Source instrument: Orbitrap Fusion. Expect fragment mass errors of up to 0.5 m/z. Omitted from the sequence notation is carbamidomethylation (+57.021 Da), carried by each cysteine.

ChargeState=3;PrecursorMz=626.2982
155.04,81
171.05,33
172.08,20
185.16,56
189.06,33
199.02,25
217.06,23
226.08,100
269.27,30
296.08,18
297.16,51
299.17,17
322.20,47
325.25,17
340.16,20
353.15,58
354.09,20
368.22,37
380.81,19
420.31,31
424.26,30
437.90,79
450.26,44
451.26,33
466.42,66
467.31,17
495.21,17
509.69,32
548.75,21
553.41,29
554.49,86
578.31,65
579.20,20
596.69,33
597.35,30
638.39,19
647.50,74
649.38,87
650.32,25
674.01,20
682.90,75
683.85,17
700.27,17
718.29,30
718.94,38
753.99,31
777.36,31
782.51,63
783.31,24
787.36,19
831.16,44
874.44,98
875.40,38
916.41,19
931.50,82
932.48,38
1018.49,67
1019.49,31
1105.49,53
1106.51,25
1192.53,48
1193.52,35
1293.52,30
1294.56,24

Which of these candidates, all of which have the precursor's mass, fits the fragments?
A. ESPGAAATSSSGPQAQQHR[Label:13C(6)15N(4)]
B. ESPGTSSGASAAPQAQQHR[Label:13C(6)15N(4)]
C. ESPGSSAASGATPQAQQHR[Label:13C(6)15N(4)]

Candidate A: ESPGAAATSSSGPQAQQHR[Label:13C(6)15N(4)].

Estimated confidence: very strong, 99%
Ion assignments: 185.16 -> y1+, 189.06 -> a2+, 199.02 -> b2-H2O+, 217.06 -> b2+, 296.08 -> b3-H2O+, 322.20 -> y2+, 325.25 -> y5++, 340.16 -> y9+++, 353.15 -> b4-H2O+, 354.09 -> b4-H2O+ M+1, 424.26 -> b5-H2O+, 437.90 -> y7++, 450.26 -> y3+, 466.42 -> y8++, 495.21 -> b6-H2O+, 509.69 -> y9++, 553.41 -> y10++, 554.49 -> y17+++, 578.31 -> y4+, 579.20 -> y4+ M+1, 596.69 -> y11++, 638.39 -> y12-H2O++, 647.50 -> y12++, 649.38 -> y5+, 674.01 -> y13-H2O++, 682.90 -> y13++, 718.29 -> y14++, 753.99 -> y15++, 777.36 -> y6+, 782.51 -> y16++, 831.16 -> y17++, 874.44 -> y7+, 875.40 -> y7+ M+1, 931.50 -> y8+, 932.48 -> y8+ M+1, 1018.49 -> y9+, 1019.49 -> y9+ M+1, 1105.49 -> y10+, 1106.51 -> y10+ M+1, 1192.53 -> y11+, 1193.52 -> y11+ M+1, 1293.52 -> y12+, 1294.56 -> y12+ M+1